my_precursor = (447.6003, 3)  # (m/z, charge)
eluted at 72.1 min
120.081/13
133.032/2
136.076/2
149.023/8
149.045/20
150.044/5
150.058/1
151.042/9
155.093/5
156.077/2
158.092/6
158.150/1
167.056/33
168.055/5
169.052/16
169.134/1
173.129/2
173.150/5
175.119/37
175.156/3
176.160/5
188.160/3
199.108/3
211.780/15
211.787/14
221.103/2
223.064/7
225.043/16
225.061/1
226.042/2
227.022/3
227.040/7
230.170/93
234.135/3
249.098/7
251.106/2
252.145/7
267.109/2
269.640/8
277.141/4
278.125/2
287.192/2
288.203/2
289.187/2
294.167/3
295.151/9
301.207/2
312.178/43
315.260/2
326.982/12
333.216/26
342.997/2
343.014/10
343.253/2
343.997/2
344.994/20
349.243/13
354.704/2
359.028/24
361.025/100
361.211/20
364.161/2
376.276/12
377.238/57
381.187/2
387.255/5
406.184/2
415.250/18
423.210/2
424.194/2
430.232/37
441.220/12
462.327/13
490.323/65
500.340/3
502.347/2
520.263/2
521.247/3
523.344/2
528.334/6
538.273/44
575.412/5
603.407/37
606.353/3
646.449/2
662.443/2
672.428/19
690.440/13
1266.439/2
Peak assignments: tag ion at 230.17 | b2 at 490.32 | b1 at 377.24 | y4 at 538.27 | y2 at 312.18 | y1 at 175.12 | b3 at 603.41 | b4-H2O at 672.43 | a1 at 349.24 | a2 at 462.33 | b4 at 690.44 | Imm-F at 120.08 | y3 at 441.22 | y2-NH3 at 295.15 | y4^2 at 269.64 | y1-NH3 at 158.09 | a3 at 575.41 | y4-NH3 at 521.25 | y2-H2O at 294.17 | int(PEH) at 364.16 | y3-H2O at 423.21 | a4 at 662.44 | y3-NH3 at 424.19 | y4-H2O at 520.26
What it could be:
  [TMT6plex]-FLLSLPEHR [0.99]
Elemental formula: C60[13C]4H102N15[15N]O15; Calculated mass: 1339.7815 Da; Intensity explained: 48%; Cleavages seen: 8 of 8; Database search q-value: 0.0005; Source protein: 26S proteasome non-ATPase regulatory subunit 6 (Psmd6, Q99JI4); Precursor neutral mass: 1339.779 Da

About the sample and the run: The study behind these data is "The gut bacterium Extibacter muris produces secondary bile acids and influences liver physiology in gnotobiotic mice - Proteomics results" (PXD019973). The origin of the sample is Mus musculus. Sample conditions: material: liver. The proteins underwent trypsin digestion. Acquired on Q Exactive HF.